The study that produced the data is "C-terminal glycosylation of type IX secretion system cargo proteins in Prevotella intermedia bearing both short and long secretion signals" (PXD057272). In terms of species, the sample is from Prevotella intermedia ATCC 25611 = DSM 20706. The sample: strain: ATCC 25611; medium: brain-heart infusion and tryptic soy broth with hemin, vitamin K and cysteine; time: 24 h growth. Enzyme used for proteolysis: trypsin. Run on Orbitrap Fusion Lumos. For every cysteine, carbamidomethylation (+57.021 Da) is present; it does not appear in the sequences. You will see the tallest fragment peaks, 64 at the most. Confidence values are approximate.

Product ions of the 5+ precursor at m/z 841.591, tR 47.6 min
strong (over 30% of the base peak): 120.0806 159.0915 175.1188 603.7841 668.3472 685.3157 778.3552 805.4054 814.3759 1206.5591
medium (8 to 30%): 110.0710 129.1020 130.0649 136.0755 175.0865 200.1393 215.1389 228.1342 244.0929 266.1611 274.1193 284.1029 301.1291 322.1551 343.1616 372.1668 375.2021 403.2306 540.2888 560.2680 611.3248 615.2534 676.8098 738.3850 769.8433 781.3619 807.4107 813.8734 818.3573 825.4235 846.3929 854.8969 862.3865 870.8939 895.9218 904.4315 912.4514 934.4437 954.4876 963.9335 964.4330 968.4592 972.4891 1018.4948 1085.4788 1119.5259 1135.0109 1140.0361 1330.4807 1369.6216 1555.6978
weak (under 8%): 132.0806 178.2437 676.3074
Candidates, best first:
#1 KHSVATNSFW[+15.9949]SNWFVQVGADWNAWYSGQEHGAHLDR, 35%
#2 KHSVATNSFWSNW[+15.9949]FVQVGADWNAWYSGQEHGAHLDR, 35%
#3 none of these, 30%
The peaks do not settle the modification site.
Fragment matches, assuming the first:
159.0915: imm(W)
685.3157: y12^2+
778.3552: y13^2+
603.7841: y11^2+
120.0806: imm(F)
668.3472: y6
805.4054: y7
1206.5591: y11
814.3759: y14^2+ 13C
175.1188: y1
813.8734: y14^2+
1369.6216: y12
1085.4788: y19^2+
972.4891: b9
870.8939: y15^2+
1119.5259: y10
781.3619: b13^2+
228.1342: internal-VQ
540.2888: y4
136.0755: imm(Y)
560.2680: y10^2+
934.4437: y8
825.4235: b8
968.4592: b16^2+
964.4330: y16^2+ 13C
854.8969: b14^2+
904.4315: b15^2+
403.2306: y3
110.0710: imm(H)
1555.6978: y13
244.0929: internal-GAD
807.4107: b8-H2O
676.8098: y12-H2O^2+ 13C
963.9335: y16^2+
1135.0109: y20^2+
375.2021: internal-FVQ
769.8433: y13-NH3^2+
611.3248: y5
372.1668: internal-WNA
343.1616: internal-VGAD
200.1393: internal-VQ-CO
862.3865: y15-NH3^2+
738.3850: b7
301.1291: internal-NW
895.9218: b15-NH3^2+
266.1611: b2
676.3074: y12-H2O^2+